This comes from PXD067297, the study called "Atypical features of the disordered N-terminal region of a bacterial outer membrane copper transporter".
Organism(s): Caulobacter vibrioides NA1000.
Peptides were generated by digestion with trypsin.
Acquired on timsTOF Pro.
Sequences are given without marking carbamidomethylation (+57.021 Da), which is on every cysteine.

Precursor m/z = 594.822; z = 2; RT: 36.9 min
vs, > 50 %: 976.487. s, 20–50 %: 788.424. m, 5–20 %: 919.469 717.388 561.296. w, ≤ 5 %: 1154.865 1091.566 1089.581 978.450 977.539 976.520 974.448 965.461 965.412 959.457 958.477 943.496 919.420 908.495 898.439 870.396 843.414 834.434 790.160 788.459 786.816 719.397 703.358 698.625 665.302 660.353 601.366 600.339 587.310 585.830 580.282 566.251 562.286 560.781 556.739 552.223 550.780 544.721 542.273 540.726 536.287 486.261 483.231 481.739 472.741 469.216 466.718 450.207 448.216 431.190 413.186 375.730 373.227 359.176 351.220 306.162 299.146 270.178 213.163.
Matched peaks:
213.163	b2
270.178	b3
359.176	MAGV internal
431.190	y4-NH3
448.216	y4
536.287	y11-H2O^2
561.296	y5
585.830	parent-H2O^2
717.388	y7
788.424	y8
919.469	y9
943.496	b10
958.477	y10-H2O
959.457	y10-NH3
976.487	y10
1089.581	y11
Likeliest peptide: VIGMAGVLDSAR (near certain, 99%)
Modifications: none
Cleavages seen: 8 of 11
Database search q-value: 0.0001
Protein match: Malate dehydrogenase (mdh, B8GVT2)
Position in protein: 141-152
Neutral mass: 1187.629 Da
Order not shown by the fragments: G6-V7, D9-S10, A11-R12